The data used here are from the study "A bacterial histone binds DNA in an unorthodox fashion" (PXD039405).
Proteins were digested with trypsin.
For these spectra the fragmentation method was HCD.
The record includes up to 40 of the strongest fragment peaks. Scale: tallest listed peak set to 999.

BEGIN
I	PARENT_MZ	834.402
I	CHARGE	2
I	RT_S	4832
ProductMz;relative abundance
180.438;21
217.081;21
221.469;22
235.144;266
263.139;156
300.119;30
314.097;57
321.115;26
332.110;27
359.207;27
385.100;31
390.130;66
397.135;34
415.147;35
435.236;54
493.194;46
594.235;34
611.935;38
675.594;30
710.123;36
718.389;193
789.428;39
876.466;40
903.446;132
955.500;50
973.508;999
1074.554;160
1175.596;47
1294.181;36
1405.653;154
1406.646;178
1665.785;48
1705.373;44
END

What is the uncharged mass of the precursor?
Computed: 1666.789 Da. Method: (m/z − 1.00728) × 2.

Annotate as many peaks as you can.
y3 +RPS = 359.207 | y6 +PVY = 718.389 | y7 +A = 789.428 | y8 +S = 876.466 | y9 +P = 973.508 | y10 +T = 1074.554 | y11 +T = 1175.596 | y13 +DD = 1405.653 | b2 +YV = 263.139 | b4 +DD = 493.194 | b5 +T = 594.235 | y9-H2O = 955.500 | a2 = 235.144 | int(DT) = 217.081 | int(DDT-H2O) = 314.097 | int(DDT) = 332.110 | y13 isotope = 1406.646

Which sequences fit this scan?
YVDDTTPSAPVYRPS 99%

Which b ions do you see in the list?
b2, b4 and b5.